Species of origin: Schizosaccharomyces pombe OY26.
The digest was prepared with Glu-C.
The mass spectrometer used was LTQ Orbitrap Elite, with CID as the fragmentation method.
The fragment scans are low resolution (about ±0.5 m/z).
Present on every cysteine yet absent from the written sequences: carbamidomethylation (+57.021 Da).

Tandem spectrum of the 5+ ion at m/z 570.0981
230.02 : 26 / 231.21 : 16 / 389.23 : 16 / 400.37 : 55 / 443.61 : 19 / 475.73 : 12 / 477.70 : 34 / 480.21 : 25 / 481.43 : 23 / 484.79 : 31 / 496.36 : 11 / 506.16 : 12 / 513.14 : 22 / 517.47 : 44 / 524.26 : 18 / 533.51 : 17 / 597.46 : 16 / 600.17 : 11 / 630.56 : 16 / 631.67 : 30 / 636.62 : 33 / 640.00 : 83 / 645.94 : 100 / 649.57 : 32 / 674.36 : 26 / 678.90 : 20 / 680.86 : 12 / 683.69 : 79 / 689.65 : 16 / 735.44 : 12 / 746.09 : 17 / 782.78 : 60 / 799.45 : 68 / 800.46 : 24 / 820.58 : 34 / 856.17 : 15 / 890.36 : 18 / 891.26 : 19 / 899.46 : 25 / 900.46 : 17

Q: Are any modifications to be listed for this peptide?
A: No, none.

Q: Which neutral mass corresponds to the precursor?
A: 2845.454 Da. Working: subtract the proton mass 1.00728 from the m/z, then multiply by 5.

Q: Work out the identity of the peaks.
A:
- y3, 389.23
- y7, 799.45
- y7++, 400.37
- y13++, 746.09
- b6, 524.26
- b10++, 517.47
- b11++, 597.46
- b12++, 678.90
- b13++, 735.44
- b14+++, 533.51
- b15++, 856.17
- b16++, 899.46
- b16+++, 600.17
- b17+++, 645.94
- b21+++, 782.78
- b18+++ or y17-H2O+++, 683.69
- y12++ or y17+++, 689.65
- y7 M+1, 800.46

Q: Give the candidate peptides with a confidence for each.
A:
  GRGVGPEKDHCYLQLSHLPAEILKE, confident, 99%

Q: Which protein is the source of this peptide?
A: Probable succinate dehydrogenase [ubiquinone] flavoprotein subunit, mitochondrial (sdh1, Q9UTJ7), residues 347 to 371.